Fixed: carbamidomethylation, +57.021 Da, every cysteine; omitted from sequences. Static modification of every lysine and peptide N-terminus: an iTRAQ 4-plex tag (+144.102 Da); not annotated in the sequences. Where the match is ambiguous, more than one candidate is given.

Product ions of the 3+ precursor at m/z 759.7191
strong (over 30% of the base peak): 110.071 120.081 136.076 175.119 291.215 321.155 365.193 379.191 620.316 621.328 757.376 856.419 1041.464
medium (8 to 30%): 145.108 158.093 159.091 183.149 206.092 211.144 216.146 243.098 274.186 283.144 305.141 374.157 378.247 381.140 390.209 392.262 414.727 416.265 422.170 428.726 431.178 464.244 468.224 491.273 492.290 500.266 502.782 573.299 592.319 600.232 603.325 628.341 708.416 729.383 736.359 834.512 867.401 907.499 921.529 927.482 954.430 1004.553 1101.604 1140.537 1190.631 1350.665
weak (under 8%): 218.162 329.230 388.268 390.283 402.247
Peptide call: FAQEHVAPLVSSMDENSK
Confidence: near certain
Elemental formula: C93[13C]6H157N25[15N]2O32S; Calculated monoisotopic mass: 2276.1351 Da; Source protein: Short/branched chain specific acyl-CoA dehydrogenase, mitochondrial (Acadsb, Q9DBL1); Taxon: Mus musculus; Precursor neutral mass: 2276.135 Da; Stretches of unproven order: F1-Q3, P8-L9
Matched peaks:
110.071	H immonium
120.081	F immonium
145.108	cleaved tag
183.149	int. PL-CO
211.144	int. PL
274.186	y1-NH3
291.215	y1
378.247	y2
379.191	b5 2+
428.726	b6 2+
464.244	b7 2+
491.273	b3
492.290	y3
592.319	a4
603.325	y4-H2O
620.316	b4
621.328	y4
729.383	a5
736.359	y5
757.376	b5
867.401	y6
927.482	b7
954.430	y7
1041.464	y8
1140.537	y9
1350.665	y11

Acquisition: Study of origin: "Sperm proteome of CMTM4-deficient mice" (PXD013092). In terms of species, the sample is from Mus musculus. Sample conditions: material: sperm; itraq mix: Cmtm4 knockout and wild type. Proteins were proteolysed with trypsin. Instrument | Q Exactive.